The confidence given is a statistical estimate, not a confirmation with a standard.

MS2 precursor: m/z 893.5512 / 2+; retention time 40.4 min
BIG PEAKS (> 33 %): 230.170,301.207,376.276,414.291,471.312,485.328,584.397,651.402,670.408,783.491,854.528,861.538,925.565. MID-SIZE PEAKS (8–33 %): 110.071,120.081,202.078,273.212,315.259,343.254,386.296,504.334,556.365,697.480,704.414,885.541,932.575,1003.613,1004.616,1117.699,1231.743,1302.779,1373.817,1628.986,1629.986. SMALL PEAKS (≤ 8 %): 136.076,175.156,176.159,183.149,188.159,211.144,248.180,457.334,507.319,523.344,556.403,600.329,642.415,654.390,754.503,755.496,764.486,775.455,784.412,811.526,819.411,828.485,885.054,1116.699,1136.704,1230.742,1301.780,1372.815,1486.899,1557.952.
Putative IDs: {"(+229.16)-AIAANLAAPIFQK(+229.16)": "99%"}
Calculated monoisotopic mass: 1785.0918 Da
Precursor mass error: -2.2 ppm
Bond coverage: 12 of 12
Observed mass: 1785.088 Da
Peak identities: {"y1": 376.28, "y2": 504.33, "y3": 651.40, "y4": 764.49, "y5": 861.54, "y6": 932.58, "y7": 1003.61, "y8": 1116.70, "y9": 1230.74, "y10": 1301.78, "y11": 1372.82, "b1": 301.21, "b2": 414.29, "b3": 485.33, "b4": 556.37, "b5": 670.41, "b6": 783.49, "b7": 854.53, "b8": 925.57, "b9-H2O": 1004.62, "b10-H2O": 1117.70, "a1": 273.21, "a2": 386.30, "a3": 457.33, "a5": 642.42, "a6": 755.50, "int(PI-CO)": 183.15, "int(PI)": 211.14, "immonium F": 120.08, "cleaved tag": 230.17}

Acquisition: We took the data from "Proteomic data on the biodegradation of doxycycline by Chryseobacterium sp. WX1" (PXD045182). The sample analysed here came from Chryseobacterium sp. P567. Experimental condition: strain: WX1; material: cells; time: 24 h; medium: doxycycline degradation medium. The proteins had been digested by trypsin. Acquired on Orbitrap Exploris 480 with HCD.